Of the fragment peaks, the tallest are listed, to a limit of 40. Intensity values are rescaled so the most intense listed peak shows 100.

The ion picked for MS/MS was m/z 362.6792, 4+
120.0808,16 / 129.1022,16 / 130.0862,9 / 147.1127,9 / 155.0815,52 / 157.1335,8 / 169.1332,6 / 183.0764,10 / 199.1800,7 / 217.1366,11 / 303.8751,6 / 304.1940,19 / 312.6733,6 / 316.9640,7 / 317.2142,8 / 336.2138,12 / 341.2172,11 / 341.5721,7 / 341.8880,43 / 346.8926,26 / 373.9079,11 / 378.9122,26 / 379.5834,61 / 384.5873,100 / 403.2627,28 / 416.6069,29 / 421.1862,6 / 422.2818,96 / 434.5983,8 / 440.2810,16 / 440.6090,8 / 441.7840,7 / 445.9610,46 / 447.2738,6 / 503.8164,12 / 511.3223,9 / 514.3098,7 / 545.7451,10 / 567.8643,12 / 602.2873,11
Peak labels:
| m/z | ion |
|---|---|
| 147.1127 | y_1 +K |
| 421.1862 | y_4 +GC(+57.02)G |
| 545.7451 | y_9++ |
| 602.2873 | y_10++ +L |
| 129.1022 | y_1-H2O |
| 130.0862 | y_1-NH3 |
| 217.1366 | a_2 |
| 120.0808 | imm. F |
Rank 1: IMLNRHFDGC(+57.02)GK, 0.90
Modified residues: carbamidomethylation on C10
Elemental formula: C61H98N20O17S2
Calculated mass: 1446.6860 Da
Precursor mass error: +1.2 ppm
Bonds covered: 4 of 11
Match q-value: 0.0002
Protein's organism: Trichoplusia ni
Observed mass: 1446.688 Da

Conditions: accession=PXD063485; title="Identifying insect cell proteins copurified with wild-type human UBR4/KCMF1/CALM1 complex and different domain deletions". The sample comes from Trichoplusia ni. Recorded for this sample: strain: High Five cells; material: purified recombinant human UBR4/KCMF1/CALM1 complex with copurified insect proteins; extract: HisTrap affinity and size-exclusion purification. The protein sample was treated with trypsin for digestion. Fragmentation: HCD; instrument: Orbitrap Exploris 480.